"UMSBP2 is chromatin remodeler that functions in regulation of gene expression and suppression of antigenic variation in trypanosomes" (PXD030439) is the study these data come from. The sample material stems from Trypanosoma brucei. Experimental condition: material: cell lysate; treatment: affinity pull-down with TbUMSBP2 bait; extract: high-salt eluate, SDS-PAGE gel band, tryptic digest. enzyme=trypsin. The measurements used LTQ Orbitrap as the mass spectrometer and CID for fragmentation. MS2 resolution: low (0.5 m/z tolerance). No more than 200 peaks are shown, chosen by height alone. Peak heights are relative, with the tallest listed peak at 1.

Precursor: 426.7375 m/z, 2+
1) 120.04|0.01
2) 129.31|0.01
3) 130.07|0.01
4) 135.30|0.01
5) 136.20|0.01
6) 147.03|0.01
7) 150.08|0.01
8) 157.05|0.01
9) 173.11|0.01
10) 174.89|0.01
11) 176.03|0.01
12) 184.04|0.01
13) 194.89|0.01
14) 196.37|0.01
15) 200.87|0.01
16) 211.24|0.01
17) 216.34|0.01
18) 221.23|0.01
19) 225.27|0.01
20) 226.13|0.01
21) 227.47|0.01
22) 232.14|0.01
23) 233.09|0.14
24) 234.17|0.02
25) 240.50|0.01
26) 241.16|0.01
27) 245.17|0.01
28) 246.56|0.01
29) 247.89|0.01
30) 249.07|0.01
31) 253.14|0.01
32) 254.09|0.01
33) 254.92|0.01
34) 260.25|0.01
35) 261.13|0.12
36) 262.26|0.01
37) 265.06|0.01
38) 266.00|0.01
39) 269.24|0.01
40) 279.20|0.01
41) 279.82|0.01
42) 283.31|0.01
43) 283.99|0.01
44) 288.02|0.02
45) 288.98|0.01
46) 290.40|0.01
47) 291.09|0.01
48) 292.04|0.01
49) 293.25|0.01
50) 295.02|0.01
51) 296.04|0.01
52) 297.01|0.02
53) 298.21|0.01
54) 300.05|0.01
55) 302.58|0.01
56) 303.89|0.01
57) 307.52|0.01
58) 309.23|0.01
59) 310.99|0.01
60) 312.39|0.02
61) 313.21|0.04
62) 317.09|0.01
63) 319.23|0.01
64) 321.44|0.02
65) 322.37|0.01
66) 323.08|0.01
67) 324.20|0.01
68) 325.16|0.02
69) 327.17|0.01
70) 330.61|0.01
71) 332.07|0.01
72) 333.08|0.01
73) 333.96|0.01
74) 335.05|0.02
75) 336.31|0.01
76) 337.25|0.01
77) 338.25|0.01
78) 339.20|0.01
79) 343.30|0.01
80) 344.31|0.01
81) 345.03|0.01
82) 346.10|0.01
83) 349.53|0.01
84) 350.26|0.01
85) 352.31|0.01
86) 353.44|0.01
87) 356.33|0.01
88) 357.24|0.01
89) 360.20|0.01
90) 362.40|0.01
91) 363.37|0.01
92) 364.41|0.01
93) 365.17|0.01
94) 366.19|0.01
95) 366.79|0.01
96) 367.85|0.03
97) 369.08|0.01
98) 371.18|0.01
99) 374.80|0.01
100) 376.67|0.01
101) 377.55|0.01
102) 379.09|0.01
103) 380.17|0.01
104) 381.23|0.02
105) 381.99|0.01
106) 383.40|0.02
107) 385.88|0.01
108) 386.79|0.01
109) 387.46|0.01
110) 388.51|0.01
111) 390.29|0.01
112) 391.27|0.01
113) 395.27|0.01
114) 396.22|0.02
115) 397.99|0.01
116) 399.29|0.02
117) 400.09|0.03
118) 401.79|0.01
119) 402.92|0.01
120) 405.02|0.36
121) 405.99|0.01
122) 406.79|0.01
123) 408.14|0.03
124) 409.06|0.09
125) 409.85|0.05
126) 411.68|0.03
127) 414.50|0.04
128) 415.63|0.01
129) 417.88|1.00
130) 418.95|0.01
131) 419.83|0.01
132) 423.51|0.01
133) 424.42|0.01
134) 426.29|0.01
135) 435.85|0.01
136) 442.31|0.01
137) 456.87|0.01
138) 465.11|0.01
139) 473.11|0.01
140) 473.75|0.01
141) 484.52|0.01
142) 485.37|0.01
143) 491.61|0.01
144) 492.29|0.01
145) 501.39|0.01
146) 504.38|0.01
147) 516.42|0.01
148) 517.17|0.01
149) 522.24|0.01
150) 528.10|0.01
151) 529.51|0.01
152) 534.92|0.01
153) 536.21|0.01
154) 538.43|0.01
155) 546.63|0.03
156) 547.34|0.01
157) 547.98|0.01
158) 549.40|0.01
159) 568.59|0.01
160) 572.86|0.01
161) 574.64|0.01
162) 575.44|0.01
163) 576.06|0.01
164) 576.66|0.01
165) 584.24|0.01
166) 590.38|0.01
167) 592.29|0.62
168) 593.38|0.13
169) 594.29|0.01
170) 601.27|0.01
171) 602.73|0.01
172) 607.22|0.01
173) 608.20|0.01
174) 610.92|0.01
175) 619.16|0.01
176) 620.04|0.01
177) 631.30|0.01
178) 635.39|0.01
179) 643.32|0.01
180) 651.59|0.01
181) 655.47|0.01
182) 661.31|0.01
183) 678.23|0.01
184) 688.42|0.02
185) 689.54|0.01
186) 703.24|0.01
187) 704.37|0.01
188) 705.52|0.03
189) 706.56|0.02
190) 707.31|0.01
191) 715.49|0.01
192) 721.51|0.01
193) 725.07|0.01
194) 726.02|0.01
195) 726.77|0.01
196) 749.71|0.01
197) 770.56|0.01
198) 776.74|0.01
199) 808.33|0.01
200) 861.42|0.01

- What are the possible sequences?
  FLTC[+57.0215]AIK
Chance of being right: 90%
Alternatives: nothing close

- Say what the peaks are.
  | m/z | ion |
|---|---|
| 233.09 | a2 |
| 261.13 | b2 |
| 297.01 | y5²⁺ |
| 313.21 | y3-H2O |
| 417.88 | p-H2O²⁺ |
| 592.29 | y5 |
| 705.52 | y6 |

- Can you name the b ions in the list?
  b2.